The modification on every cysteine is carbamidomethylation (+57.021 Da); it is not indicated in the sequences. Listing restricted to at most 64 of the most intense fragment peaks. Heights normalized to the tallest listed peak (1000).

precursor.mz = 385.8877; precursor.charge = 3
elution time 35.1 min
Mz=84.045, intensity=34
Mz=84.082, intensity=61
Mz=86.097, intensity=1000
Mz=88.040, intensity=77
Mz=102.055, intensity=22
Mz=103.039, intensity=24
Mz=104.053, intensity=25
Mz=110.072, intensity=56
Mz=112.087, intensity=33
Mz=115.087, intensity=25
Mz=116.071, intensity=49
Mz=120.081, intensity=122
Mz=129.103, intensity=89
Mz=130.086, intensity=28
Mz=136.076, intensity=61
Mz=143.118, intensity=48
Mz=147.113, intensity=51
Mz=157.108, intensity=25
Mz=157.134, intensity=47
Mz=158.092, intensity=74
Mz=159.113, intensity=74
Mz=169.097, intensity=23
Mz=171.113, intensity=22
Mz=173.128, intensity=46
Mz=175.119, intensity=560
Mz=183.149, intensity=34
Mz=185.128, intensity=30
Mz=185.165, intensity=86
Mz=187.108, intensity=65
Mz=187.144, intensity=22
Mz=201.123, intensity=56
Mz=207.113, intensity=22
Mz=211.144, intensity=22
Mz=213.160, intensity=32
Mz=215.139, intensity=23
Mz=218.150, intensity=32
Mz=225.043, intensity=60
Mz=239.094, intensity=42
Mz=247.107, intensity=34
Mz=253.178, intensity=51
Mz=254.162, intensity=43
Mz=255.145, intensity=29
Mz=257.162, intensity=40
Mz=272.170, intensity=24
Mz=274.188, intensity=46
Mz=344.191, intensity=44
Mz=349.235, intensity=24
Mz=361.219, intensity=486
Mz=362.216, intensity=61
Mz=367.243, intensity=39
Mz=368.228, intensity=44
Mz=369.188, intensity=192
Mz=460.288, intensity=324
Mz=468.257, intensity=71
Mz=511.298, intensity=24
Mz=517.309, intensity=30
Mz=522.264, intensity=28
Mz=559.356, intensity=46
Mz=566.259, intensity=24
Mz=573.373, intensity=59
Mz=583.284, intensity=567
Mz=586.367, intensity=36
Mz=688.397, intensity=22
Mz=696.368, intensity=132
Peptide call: RPDVDIVSVR
Confidence: 0.99
Mods: none | Formula: C49H86N16O16 | Theoretical neutral mass: 1154.6408 Da | Error: +0.4 ppm | Bonds covered: 8 of 9 | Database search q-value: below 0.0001 | Source protein: Porphobilinogen deaminase (hemC, Q1D8Z8) | Neutral mass: 1154.641 Da | Residues whose order the peaks leave open: R1-P2
Peak identities:
Mz=84.045, intensity=34, assignment=?
Mz=84.082, intensity=61, assignment=?
Mz=86.097, intensity=1000, assignment=imm(L/I)
Mz=88.040, intensity=77, assignment=imm(D)
Mz=102.055, intensity=22, assignment=?
Mz=103.039, intensity=24, assignment=?
Mz=104.053, intensity=25, assignment=?
Mz=110.072, intensity=56, assignment=?
Mz=112.087, intensity=33, assignment=imm(R-NH3)
Mz=115.087, intensity=25, assignment=?
Mz=116.071, intensity=49, assignment=?
Mz=120.081, intensity=122, assignment=?
Mz=129.103, intensity=89, assignment=?
Mz=130.086, intensity=28, assignment=?
Mz=136.076, intensity=61, assignment=?
Mz=143.118, intensity=48, assignment=?
Mz=147.113, intensity=51, assignment=?
Mz=157.108, intensity=25, assignment=y1-H2O
Mz=157.134, intensity=47, assignment=?
Mz=158.092, intensity=74, assignment=y1-NH3
Mz=159.113, intensity=74, assignment=int(VS-CO)
Mz=169.097, intensity=23, assignment=int(VS-H2O)
Mz=171.113, intensity=22, assignment=?
Mz=173.128, intensity=46, assignment=?
Mz=175.119, intensity=560, assignment=y1
Mz=183.149, intensity=34, assignment=?
Mz=185.128, intensity=30, assignment=?
Mz=185.165, intensity=86, assignment=int(IV-CO)
Mz=187.108, intensity=65, assignment=int(VS)
Mz=187.144, intensity=22, assignment=?
Mz=201.123, intensity=56, assignment=?
Mz=207.113, intensity=22, assignment=?
Mz=211.144, intensity=22, assignment=?
Mz=213.160, intensity=32, assignment=int(IV)
Mz=215.139, intensity=23, assignment=?
Mz=218.150, intensity=32, assignment=?
Mz=225.043, intensity=60, assignment=?
Mz=239.094, intensity=42, assignment=?
Mz=247.107, intensity=34, assignment=?
Mz=253.178, intensity=51, assignment=?
Mz=254.162, intensity=43, assignment=b2
Mz=255.145, intensity=29, assignment=?
Mz=257.162, intensity=40, assignment=y2-NH3
Mz=272.170, intensity=24, assignment=?
Mz=274.188, intensity=46, assignment=y2
Mz=344.191, intensity=44, assignment=y3-NH3
Mz=349.235, intensity=24, assignment=?
Mz=361.219, intensity=486, assignment=y3
Mz=362.216, intensity=61, assignment=?
Mz=367.243, intensity=39, assignment=?
Mz=368.228, intensity=44, assignment=?
Mz=369.188, intensity=192, assignment=b3
Mz=460.288, intensity=324, assignment=y4
Mz=468.257, intensity=71, assignment=b4
Mz=511.298, intensity=24, assignment=?
Mz=517.309, intensity=30, assignment=?
Mz=522.264, intensity=28, assignment=?
Mz=559.356, intensity=46, assignment=?
Mz=566.259, intensity=24, assignment=b5-NH3
Mz=573.373, intensity=59, assignment=y5
Mz=583.284, intensity=567, assignment=b5
Mz=586.367, intensity=36, assignment=?
Mz=688.397, intensity=22, assignment=y6
Mz=696.368, intensity=132, assignment=b6

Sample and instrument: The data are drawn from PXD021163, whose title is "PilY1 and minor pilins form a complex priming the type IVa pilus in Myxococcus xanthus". Biological source: Myxococcus xanthus DK 1622. Conditions of this sample: strain: DK1622 derivative. Peptides were produced with trypsin as the protease. Run on Q Exactive.